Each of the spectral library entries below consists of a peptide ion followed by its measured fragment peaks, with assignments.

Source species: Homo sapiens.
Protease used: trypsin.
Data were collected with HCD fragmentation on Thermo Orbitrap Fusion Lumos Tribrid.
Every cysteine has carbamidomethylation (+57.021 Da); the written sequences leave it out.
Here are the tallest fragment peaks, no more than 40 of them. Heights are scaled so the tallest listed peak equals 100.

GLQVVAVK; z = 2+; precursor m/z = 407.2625
72.08 28 Imm-V
84.04 22 Imm-Q-NH3
84.08 10 Imm-K-NH3
86.10 92 Imm-L/I
101.07 24 Imm-Q
110.07 4
120.08 9
129.10 14 y_1-H2O
130.09 14 y_1-NH3
131.12 6
136.08 11
143.12 100 a_2
147.11 26 y_1
171.11 15 b_2
171.15 5 internal VV-CO
175.12 5
178.28 5
182.13 4
183.11 11
199.14 9 internal VV
200.14 11 internal QV-CO
228.13 9 internal QV
246.18 15 y_2
270.18 14 internal VVA
277.12 4
282.18 5
293.01 8
299.17 7 b_3
309.19 4
310.18 13
313.21 6
317.22 18 y_3
327.20 6 internal QVV
349.04 8
380.23 11 b_4-H2O
381.21 9 b_4-NH3
398.24 9 b_4
416.29 13 y_4
515.35 6 y_5
586.30 4
Chance of being right: 0.99